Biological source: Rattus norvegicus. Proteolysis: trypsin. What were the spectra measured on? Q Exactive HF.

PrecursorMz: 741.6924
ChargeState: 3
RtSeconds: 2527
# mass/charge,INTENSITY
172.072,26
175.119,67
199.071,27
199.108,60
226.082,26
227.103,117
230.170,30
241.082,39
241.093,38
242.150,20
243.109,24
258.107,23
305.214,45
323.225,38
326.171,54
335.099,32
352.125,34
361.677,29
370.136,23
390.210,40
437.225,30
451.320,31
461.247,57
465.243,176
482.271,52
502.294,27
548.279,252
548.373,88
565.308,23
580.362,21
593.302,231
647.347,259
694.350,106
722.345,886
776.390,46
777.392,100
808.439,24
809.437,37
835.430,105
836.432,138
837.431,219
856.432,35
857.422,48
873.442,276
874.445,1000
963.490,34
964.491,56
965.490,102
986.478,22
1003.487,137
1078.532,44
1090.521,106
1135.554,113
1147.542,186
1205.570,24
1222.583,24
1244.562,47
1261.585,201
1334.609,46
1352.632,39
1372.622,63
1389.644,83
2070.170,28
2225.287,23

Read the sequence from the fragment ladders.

The precursor, m/z 741.6924 with charge state 3+, has neutral mass 2222.055 Da.

y-ion ladder, read starting at the C-terminus, from H2O plus a proton (19.018):
y1 175.119: +156.101 = R
y3 390.210: +215.091 = tentatively N + T, or Q + S, order unknown
y4 461.247: +71.037 = A
y5 548.279: +87.032 = S
y6 647.347: +99.068 = V
y7 776.390: +129.043 = E
y8 873.442: +97.052 = P
Last y ion to MH+: 1349.62 = a gap, not read here

b ladder as read from the N-terminus, with a proton (1.007) as the base:
b1 465.243: +464.236 = C(+57.02) with the terminal +304.21
b2 593.302: +128.059 = Q
b3 722.345: +129.043 = E
b4 835.430: +113.085 = L/I
b5 963.490: +128.060 = Q

From b 963.490, y 873.442 and the neutral mass: 387.14 = a gap, not read here

Partial sequence: [TMTpro]-C[Carbamidomethyl]QELQ{387.14}PEVSA{215.091}R. L = Leu or Ile.

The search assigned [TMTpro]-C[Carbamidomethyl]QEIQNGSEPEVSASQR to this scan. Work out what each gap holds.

- NGSE: calculated 387.139, observed 387.14
- SQ: calculated 215.091, observed 215.091
Calculated mass 2222.056 Da; observed 2222.055 Da.

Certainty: secure, 99%
Ion assignments:
y1 +R	175.12
y3 +SQ	390.21
y4 +A	461.25
y5 +S	548.28
y6 +V	647.35
y7 +E	776.39
y8 +P	873.44
y8^2+	437.23
b1 +[TMTpro]-C[Carbamidomethyl]	465.24
b2 +Q	593.30
b3 +E	722.35
b4 +I	835.43
b5 +Q	963.49
a2	565.31
a3	694.35
int(NG)	172.07
int(EP-CO)	199.11
int(EP)	227.10
int(IQ)	242.15
int(QN)	243.11
int(QE)	258.11
int(PEV)	326.17
whole tag	305.21